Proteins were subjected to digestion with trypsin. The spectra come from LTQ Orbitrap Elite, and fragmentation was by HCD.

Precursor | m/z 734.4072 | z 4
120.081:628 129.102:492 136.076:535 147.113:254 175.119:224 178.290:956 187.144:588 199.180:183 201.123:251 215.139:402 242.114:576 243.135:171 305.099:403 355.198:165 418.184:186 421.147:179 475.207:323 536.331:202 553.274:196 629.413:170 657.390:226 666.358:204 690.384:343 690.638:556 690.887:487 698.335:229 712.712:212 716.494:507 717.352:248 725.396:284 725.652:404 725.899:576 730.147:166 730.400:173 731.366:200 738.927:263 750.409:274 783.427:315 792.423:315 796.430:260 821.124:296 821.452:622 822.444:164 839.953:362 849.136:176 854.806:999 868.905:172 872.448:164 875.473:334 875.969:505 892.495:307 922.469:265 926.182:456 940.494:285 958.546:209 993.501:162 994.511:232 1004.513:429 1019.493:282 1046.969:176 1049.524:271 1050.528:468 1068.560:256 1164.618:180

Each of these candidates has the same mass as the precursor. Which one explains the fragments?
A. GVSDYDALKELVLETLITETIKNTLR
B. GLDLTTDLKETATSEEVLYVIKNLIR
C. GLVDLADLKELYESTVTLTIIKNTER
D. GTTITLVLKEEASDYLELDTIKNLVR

GTTITLVLKEEASDYLELDTIKNLVR, labeled D. Count the b and y ions that match: 1 for A, 1 for B, 2 for C and 17 for D.

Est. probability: 99%
Peaks accounted for:
136.076,Imm-Y
175.119,y1
242.114,b3-H2O
355.198,b4-H2O
536.331,y9²⁺
629.413,y5
657.390,y11²⁺
712.712,y18³⁺
730.147,parent-NH3⁴⁺
730.400,parent-NH3⁴⁺ 13C
738.927,y12²⁺
750.409,y19³⁺
783.427,y20³⁺
796.430,y13²⁺
821.124,y21³⁺
821.452,y21³⁺ 13C
839.953,y14²⁺
854.806,y22³⁺
875.473,y15²⁺
875.969,y15²⁺ 13C
892.495,y23³⁺
926.182,y24³⁺
1004.513,y17²⁺
1068.560,y18²⁺